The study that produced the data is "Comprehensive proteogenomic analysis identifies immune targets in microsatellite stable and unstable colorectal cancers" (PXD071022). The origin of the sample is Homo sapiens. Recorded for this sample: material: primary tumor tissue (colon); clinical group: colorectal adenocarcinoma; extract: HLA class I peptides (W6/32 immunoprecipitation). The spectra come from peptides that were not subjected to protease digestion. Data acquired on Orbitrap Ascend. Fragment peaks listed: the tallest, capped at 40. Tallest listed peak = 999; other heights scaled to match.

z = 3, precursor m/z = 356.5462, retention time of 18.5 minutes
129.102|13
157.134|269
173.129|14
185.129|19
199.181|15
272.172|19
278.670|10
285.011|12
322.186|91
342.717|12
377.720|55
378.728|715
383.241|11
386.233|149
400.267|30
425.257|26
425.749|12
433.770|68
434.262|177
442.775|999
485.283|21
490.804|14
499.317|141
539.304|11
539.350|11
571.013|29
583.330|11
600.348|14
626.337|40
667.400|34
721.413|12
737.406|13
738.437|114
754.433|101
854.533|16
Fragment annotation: a2 = 173.129 | y6(2+) = 377.720 | y7-H2O(2+) = 425.257 | y7-NH3(2+) = 425.749 | y7(2+) = 434.262 | y5 = 667.400 | y6-NH3 = 737.406 | y6 = 754.433
Interpretation: ISLSELIHR
Match confidence: 0.95
Mods: none
Chemical formula: C47H82N14O14
Calculated monoisotopic mass: 1066.6135 Da
Matched intensity: 13%
Bonds covered: 3 of 8
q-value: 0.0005
Precursor neutral mass: 1066.617 Da